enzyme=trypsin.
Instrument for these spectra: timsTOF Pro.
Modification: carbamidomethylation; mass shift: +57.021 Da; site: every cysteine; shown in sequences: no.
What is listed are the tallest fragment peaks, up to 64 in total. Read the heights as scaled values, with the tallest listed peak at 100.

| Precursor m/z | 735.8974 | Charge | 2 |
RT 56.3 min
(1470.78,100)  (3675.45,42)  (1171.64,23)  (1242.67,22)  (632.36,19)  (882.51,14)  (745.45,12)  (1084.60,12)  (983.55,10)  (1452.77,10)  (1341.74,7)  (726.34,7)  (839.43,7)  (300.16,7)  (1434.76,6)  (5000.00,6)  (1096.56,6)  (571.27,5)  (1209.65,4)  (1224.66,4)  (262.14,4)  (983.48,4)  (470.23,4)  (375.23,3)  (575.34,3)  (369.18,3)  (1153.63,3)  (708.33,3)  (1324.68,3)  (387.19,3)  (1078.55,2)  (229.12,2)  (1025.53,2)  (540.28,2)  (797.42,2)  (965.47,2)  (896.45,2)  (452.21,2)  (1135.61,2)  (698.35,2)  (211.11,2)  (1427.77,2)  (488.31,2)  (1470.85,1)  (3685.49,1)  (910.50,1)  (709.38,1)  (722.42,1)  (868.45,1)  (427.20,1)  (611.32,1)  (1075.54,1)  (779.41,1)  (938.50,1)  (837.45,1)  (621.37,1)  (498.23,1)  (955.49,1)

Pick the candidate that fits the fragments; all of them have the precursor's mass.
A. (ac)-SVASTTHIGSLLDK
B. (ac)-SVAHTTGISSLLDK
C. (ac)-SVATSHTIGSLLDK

Answer: A, (ac)-SVASTTHIGSLLDK. Matching the b and y ions to the spectrum gives 22 for A, 14 for B and 19 for C.

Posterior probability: 0.99
Annotation: 211.11 is b2-18 | 229.12 is b2 | 262.14 is y2 | 300.16 is b3 | 369.18 is b4-18 | 375.23 is y3 | 387.19 is b4 | 427.20 is internal STTH | 470.23 is b5-18 | 488.31 is y4 | 571.27 is b6-18 | 575.34 is y5 | 632.36 is y6 | 698.35 is a7 | 708.33 is b7-18 | 726.34 is b7 | 745.45 is y7 | 839.43 is b8 | 868.45 is a9 | 882.51 is y8 | 896.45 is b9 | 955.49 is a10 | 965.47 is b10-18 | 983.48 is b10 | 983.55 is y9 | 1078.55 is b11-18 | 1084.60 is y10 | 1096.56 is b11 | 1153.63 is y11-18 | 1171.64 is y11 | 1209.65 is b12 | 1224.66 is y12-18 | 1242.67 is y12 | 1324.68 is b13 | 1341.74 is y13 | 1470.78 is parent